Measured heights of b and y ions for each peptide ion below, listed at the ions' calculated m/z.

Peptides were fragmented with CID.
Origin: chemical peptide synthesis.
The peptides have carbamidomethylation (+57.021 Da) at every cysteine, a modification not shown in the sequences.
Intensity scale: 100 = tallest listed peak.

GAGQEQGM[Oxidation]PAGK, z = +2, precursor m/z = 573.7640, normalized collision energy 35
(186.0873, 8)(b3)  (204.1343, 16)(y2)  (275.1714, 6)(y3)
(288.6441, 1)(y6²⁺)  (314.1459, 13)(b4)  (372.2242, 100)(y4)
(443.1885, 14)(b5)  (481.2240, 11)(y9²⁺)  (509.7347, 44)(y10²⁺)
(519.2595, 15)(y5)  (545.2533, 6)(y11²⁺)  (576.2810, 3)(y6)
(628.2686, 6)(b7)  (704.3396, 37)(y7)  (775.3040, 36)(b8)
(833.3822, 43)(y8)  (943.3938, 27)(b10)  (961.4407, 1)(y9)
(1000.4153, 9)(b11)  (1018.4622, 1)(y10)

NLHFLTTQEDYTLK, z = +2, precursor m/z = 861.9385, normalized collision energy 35
(260.1969, 1)(y2)  (361.2445, 3)(y3)  (365.1932, 11)(b3)
(414.2242, 1)(b7²⁺)  (478.2534, 1)(b8²⁺)  (499.2455, 1)(y8²⁺)
(512.2616, 12)(b4)  (524.3079, 11)(y4)  (600.2882, 1)(b10²⁺)
(606.3113, 1)(y10²⁺)  (625.3456, 13)(b5)  (639.3348, 5)(y5)
(679.8455, 2)(y11²⁺)  (726.3933, 7)(b6)  (732.3437, 1)(b12²⁺)
(748.3750, 100)(y12²⁺)  (768.3774, 6)(y6)  (804.9171, 6)(y13²⁺)
(827.4410, 4)(b7)  (896.4360, 6)(y7)  (955.4996, 3)(b8)
(997.4836, 16)(y8)  (1084.5422, 3)(b9)  (1098.5314, 33)(y9)
(1199.5691, 7)(b10)  (1211.6154, 32)(y10)  (1358.6838, 29)(y11)
(1362.6324, 3)(b11)  (1463.6802, 2)(b12)  (1495.7427, 3)(y12)
(1576.7642, 3)(b13)

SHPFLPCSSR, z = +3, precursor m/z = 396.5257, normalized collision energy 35
(175.0951, 7)(y3²⁺)  (175.1190, 7)(y1)  (225.0982, 6)(b2)
(235.1133, 1)(b4²⁺)  (255.1105, 6)(y4²⁺)  (262.1510, 5)(y2)
(291.6554, 18)(b5²⁺)  (303.6368, 100)(y5²⁺)  (322.1510, 4)(b3)
(340.1818, 15)(b6²⁺)  (349.1830, 31)(y3)  (360.1789, 71)(y6²⁺)
(420.1971, 40)(b7²⁺)  (463.7131, 6)(b8²⁺)  (469.2194, 12)(b4)
(482.2395, 5)(y8²⁺)  (507.2291, 4)(b9²⁺)  (509.2137, 18)(y4)
(550.7689, 1)(y9²⁺)  (582.3035, 52)(b5)  (606.2664, 25)(y5)
(679.3562, 1)(b6)  (719.3505, 1)(y6)  (839.3868, 1)(b7)
(926.4189, 1)(b8)

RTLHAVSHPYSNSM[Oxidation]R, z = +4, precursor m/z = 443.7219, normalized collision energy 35
(129.5817, 1)(b2²⁺)  (175.1190, 1)(y1)  (186.1237, 1)(b3²⁺)
(193.7836, 1)(b5³⁺)  (205.0968, 1)(y3²⁺)  (254.6532, 18)(b4²⁺)
(255.8170, 1)(b7³⁺)  (258.1561, 1)(b2)  (262.1183, 1)(y4²⁺)
(290.1717, 8)(b5²⁺)  (301.5034, 1)(b8³⁺)  (305.6343, 1)(y5²⁺)
(322.1544, 1)(y2)  (333.8543, 1)(b9³⁺)  (336.4836, 1)(y8³⁺)
(339.7059, 3)(b6²⁺)  (365.4943, 1)(y9³⁺)  (371.2401, 11)(b3)
(383.2219, 3)(b7²⁺)  (387.1660, 1)(y6²⁺)  (388.2087, 8)(b10³⁺)
(398.5171, 1)(y10³⁺)  (409.1864, 3)(y3)  (417.2194, 4)(b11³⁺)
(422.1961, 2)(y11³⁺)  (435.6924, 100)(y7²⁺)  (451.7514, 17)(b8²⁺)
(455.2337, 1)(b12³⁺)  (467.8824, 2)(y12³⁺)  (484.2444, 1)(b13³⁺)
(500.2778, 1)(b9²⁺)  (504.2218, 1)(y8²⁺)  (508.2990, 7)(b4)
(523.2293, 3)(y4)  (533.2562, 1)(b14³⁺)  (539.2597, 1)(y14³⁺)
(547.7378, 5)(y9²⁺)  (579.3362, 4)(b5)  (581.8094, 1)(b10²⁺)
(597.2720, 8)(y10²⁺)  (610.2614, 25)(y5)  (632.7906, 24)(y11²⁺)
(678.4045, 19)(b6)  (682.3469, 1)(b12²⁺)  (701.3201, 1)(y12²⁺)
(725.8629, 1)(b13²⁺)  (757.8621, 1)(y13²⁺)  (765.4366, 9)(b7)
(773.3246, 4)(y6)  (808.3859, 1)(y14²⁺)  (870.3774, 4)(y7)
(1007.4363, 1)(y8)  (1094.4684, 1)(y9)

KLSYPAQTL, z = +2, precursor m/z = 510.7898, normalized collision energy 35
(233.1496, 37)(y2)  (242.1863, 4)(b2)  (295.1708, 1)(b5²⁺)
(329.2183, 10)(b3)  (361.2082, 5)(y3)  (394.7187, 4)(b7²⁺)
(432.2453, 2)(y4)  (445.2425, 59)(b8²⁺)  (492.2816, 100)(b4)
(529.2980, 83)(y5)  (589.3344, 4)(b5)  (660.3715, 12)(b6)
(692.3614, 15)(y6)  (779.3934, 5)(y7)  (788.4301, 78)(b7)
(889.4778, 32)(b8)  (892.4775, 1)(y8)

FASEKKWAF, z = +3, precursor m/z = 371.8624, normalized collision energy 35
(166.0863, 6)(y1)  (219.1128, 11)(b2)  (237.1234, 1)(y2)
(276.1525, 1)(y4²⁺)  (282.1448, 1)(b5²⁺)  (306.1448, 1)(b3)
(340.2000, 7)(y5²⁺)  (346.1923, 1)(b6²⁺)  (404.7213, 1)(y6²⁺)
(423.2027, 1)(y3)  (435.1874, 1)(b4)  (439.2320, 2)(b7²⁺)
(448.2372, 97)(y7²⁺)  (474.7505, 11)(b8²⁺)  (483.7558, 100)(y8²⁺)
(551.2977, 1)(y4)  (563.2824, 1)(b5)  (679.3926, 1)(y5)
(691.3774, 1)(b6)  (808.4352, 1)(y6)  (877.4567, 1)(b7)

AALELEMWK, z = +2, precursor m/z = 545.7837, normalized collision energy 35
(256.1656, 10)(b3)  (297.1412, 1)(y4²⁺)  (333.1921, 15)(y2)
(385.2082, 17)(b4)  (418.2046, 1)(y6²⁺)  (464.2326, 16)(y3)
(474.7466, 100)(y7²⁺)  (498.2922, 17)(b5)  (510.2652, 5)(y8²⁺)
(593.2752, 33)(y4)  (627.3348, 12)(b6)  (706.3593, 46)(y5)
(758.3753, 13)(b7)  (835.4019, 49)(y6)  (944.4546, 20)(b8)
(948.4859, 40)(y7)  (1019.5230, 2)(y8)

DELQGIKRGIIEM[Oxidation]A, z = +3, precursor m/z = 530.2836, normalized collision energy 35
(237.0903, 6)(y2)  (245.0768, 24)(b2)  (358.1609, 6)(b3)
(366.1329, 3)(y3)  (403.2155, 1)(y7²⁺)  (470.7642, 2)(b8²⁺)
(486.2195, 12)(b4)  (499.2749, 2)(b9²⁺)  (523.8050, 1)(y9²⁺)
(543.2409, 2)(b5)  (552.3157, 13)(y10²⁺)  (555.8170, 5)(b10²⁺)
(592.3011, 1)(y5)  (612.3589, 16)(b11²⁺)  (616.3450, 15)(y11²⁺)
(649.3225, 1)(y6)  (656.3250, 3)(b6)  (672.8870, 100)(y12²⁺)
(676.8802, 46)(b12²⁺)  (737.4083, 1)(y13²⁺)  (750.3979, 84)(b13²⁺)
(784.4199, 1)(b7)  (805.4236, 1)(y7)  (933.5186, 1)(y8)
(940.5211, 1)(b8)  (997.5425, 1)(b9)  (1110.6266, 1)(b10)
(1223.7107, 1)(b11)  (1352.7533, 1)(b12)

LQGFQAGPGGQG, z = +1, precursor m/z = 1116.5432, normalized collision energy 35
(318.1408, 1)(y4)  (415.1936, 42)(y5)  (446.2398, 2)(b4)
(472.2150, 73)(y6)  (543.2521, 56)(y7)  (574.2984, 12)(b5)
(645.3355, 20)(b6)  (671.3107, 27)(y8)  (702.3569, 27)(b7)
(799.4097, 2)(b8)  (818.3792, 9)(y9)  (856.4312, 12)(b9)
(875.4006, 39)(y10)  (913.4526, 26)(b10)  (1003.4592, 4)(y11)
(1041.5112, 100)(b11)